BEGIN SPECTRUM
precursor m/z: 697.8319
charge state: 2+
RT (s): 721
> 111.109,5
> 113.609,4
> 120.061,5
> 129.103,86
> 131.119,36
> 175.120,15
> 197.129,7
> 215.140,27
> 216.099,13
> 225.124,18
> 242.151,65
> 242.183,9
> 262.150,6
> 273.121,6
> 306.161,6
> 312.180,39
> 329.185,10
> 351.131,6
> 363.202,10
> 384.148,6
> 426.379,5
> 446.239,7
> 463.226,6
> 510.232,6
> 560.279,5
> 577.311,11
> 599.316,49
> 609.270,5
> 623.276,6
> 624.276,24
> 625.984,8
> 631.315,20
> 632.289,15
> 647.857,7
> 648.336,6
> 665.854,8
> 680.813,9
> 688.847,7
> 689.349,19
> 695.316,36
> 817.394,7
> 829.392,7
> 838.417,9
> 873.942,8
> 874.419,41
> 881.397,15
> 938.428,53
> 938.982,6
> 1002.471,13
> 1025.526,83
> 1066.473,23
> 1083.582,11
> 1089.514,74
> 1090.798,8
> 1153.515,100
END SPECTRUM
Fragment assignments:
m/z 175.120: y1
m/z 262.150: y2
m/z 363.202: y3
m/z 510.232: y4
m/z 624.276: y5
m/z 695.316: y6
m/z 881.397: y7
m/z 938.428: y8
m/z 1066.473: y9
m/z 1153.515: y10
m/z 242.151: b2
m/z 329.185: b3
m/z 446.239: y4-CH4SO
m/z 560.279: y5-CH4SO
m/z 631.315: y6-CH4SO
m/z 817.394: y7-CH4SO
m/z 874.419: y8-CH4SO
m/z 1089.514: y10-CH4SO
m/z 632.289: y11-H2O 2+
m/z 225.124: b2-NH3
m/z 273.121: int. SQG
Possible identities:
#1 IQSQGWANM(+15.99)TSR | 0.99
PTMs: oxidation on M9
Formula: C57H91N19O20S
Error: +6.0 ppm
Explained intensity: 51%
Cleavages seen: 10 of 11
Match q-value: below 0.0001
Precursor neutral mass: 1393.649 Da
Order not fixed by the main ion series: I1-Q2

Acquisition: The sample originates from Acididesulfobacillus acetoxydans. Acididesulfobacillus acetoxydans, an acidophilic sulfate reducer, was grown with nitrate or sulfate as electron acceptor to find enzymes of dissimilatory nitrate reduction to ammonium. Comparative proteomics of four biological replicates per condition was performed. The sample: strain: DSM 29876; material: cells; medium: anoxic basal medium with glycerol and yeast extract; time: mid-exponential phase; treatment: nitrate as electron acceptor (20 mM nitrate). enzyme=trypsin. Acquisition details: instrument Orbitrap Exploris 480, fragmentation HCD.